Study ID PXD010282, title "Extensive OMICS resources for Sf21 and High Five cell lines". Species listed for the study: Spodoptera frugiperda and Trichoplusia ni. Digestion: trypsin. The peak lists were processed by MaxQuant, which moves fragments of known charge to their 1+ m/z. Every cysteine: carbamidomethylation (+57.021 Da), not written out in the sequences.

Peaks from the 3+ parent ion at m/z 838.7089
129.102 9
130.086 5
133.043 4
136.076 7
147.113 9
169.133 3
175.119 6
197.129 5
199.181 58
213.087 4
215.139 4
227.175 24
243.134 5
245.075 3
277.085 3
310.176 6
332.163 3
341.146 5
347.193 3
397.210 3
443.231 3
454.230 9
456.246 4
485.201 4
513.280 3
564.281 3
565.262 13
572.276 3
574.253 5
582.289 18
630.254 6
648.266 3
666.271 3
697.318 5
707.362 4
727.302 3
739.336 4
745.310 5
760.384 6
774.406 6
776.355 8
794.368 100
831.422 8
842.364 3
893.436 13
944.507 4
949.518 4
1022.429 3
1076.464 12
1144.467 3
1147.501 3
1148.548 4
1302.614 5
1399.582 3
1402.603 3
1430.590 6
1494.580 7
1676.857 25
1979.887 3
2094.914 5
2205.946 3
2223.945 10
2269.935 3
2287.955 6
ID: LLEDEQDRDM(ox)SCLVPDQGSYK
Est. probability: 99%
Mods: oxidation on M10
Chemical formula: C103H164N28O41S2
Theoretical neutral mass: 2513.1050 Da
Bonds covered: 9 of 20
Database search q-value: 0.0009
Measured neutral mass: 2513.105 Da
Order taken from the database: E3-L13
Annotated peaks: 794.368 y7 | 199.181 a2 | 227.175 b2 | 582.289 y5 | 565.262 y5-17 | 893.436 y8 | 2223.945 y19-64 | 454.230 y4 | 129.102 y1-18 | 147.113 y1 | 776.355 y7-18 | 136.076 imm(Y) | 310.176 y2 | 2287.955 y19 | 341.146 internal PDQ | 243.134 internal LE | 697.318 y6 | 2094.914 y18-64 | 197.129 internal VP | 130.086 y1-17 | 133.043 imm(C(cam)) | 213.087 internal PD | 1148.548 y10-18 | 485.201 internal PDQGS | 215.139 internal LE-28 | 397.210 y3 | 564.281 y5-18 | 648.266 internal PDQGSY | 169.133 internal VP-28 | 666.271 b11-17^2 | 1979.887 y17-64 | 1144.467 y19^2 | 245.075 internal ED | 2269.935 y19-18